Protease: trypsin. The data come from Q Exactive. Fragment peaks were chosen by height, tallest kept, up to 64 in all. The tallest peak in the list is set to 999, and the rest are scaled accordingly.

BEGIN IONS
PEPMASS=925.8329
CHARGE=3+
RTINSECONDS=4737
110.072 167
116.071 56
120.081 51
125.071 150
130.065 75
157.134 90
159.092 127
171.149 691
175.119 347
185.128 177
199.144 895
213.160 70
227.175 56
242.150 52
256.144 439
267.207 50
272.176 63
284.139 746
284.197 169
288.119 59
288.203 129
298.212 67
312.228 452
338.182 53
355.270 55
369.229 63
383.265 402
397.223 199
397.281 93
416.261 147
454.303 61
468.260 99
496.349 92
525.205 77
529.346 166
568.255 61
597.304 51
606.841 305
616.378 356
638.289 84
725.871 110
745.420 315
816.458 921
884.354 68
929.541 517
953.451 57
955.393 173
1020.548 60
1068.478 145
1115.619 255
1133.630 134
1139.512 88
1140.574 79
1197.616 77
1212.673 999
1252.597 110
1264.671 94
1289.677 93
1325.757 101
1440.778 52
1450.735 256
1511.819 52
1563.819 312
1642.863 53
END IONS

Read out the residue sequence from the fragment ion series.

For precursor m/z 925.8329 and charge 3+: neutral mass 2774.477 Da.

y series, C-terminal end first, starting from the mass of water plus a proton (19.018):
y1 175.119: +156.101 = R
y2 288.203: +113.084 = L/I
y3 416.261: +128.058 = Q
y4 529.346: +113.085 = L/I
y5 616.378: +87.032 = S
y6 745.420: +129.042 = E
y7 816.458: +71.038 = A
y8 929.541: +113.083 = L/I
y9 1115.619: +186.078 = W
y10 1212.673: +97.054 = P
y11 1325.757: +113.084 = L/I
y12 1440.778: +115.021 = D
y13 1511.819: +71.041 = A
y14 1642.863: +131.044 = M
Taking the last y ion from MH+ leaves 1132.62 = a gap of unknown composition

b ladder as read from the N-terminus, with a proton (1.007) as the base:
b2 199.144: +198.137 = maybe V + V
b3 312.228: +113.084 = L/I
b4 383.265: +71.037 = A
b5 496.349: +113.084 = L/I
b ion 1020.548: +524.199 = a gap of unknown composition
b ion 1133.630: +113.082 = L/I
b ion 1264.671: +131.041 = M
b ion 1450.735: +186.064 = a mass that would fit W, or A + D, or E + G
b ion 1563.819: +113.084 = L/I

These steps get as far as [gap 198.137]LAL[gap 524.199]LMADLPWLAESLQLR, leaving the gaps open. L = Leu or Ile.

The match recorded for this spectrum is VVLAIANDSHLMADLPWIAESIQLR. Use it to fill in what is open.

VV weighs 198.137, for the gap of 198.137.
ANDSH weighs 524.198, for the gap of 524.199.
Whole peptide: calculated 2774.479 Da, measured 2774.477.

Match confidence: 0.99
Fragment matches: immonium H (110.072), LA-28 internal (157.134), immonium W (159.092), a2 (171.149), y1 (175.119), LA internal (185.128), b2 (199.144), VL internal (213.160), IQ internal (242.150), PW-28 internal (256.144), PW internal (284.139), VLA internal (284.197), AES internal (288.119), y2 (288.203), LAI internal (298.212), b3 (312.228), SHL internal (338.182), a4 (355.270), b4 (383.265), LPW internal (397.223), VLAI internal (397.281), y3 (416.261), PWIA internal (468.260), b5 (496.349), y4 (529.346), PWIAE internal (597.304), y10^2+ (606.841), y5 (616.378), b14^2+ (725.871), y6 (745.420), y7 (816.458), y8 (929.541), b10 (1020.548), y9 (1115.619), b11 (1133.630), y20^2+ (1140.574), y10 (1212.673), b12 (1264.671), y11 (1325.757), y12 (1440.778), b14 (1450.735), y13 (1511.819), b15 (1563.819), y14 (1642.863)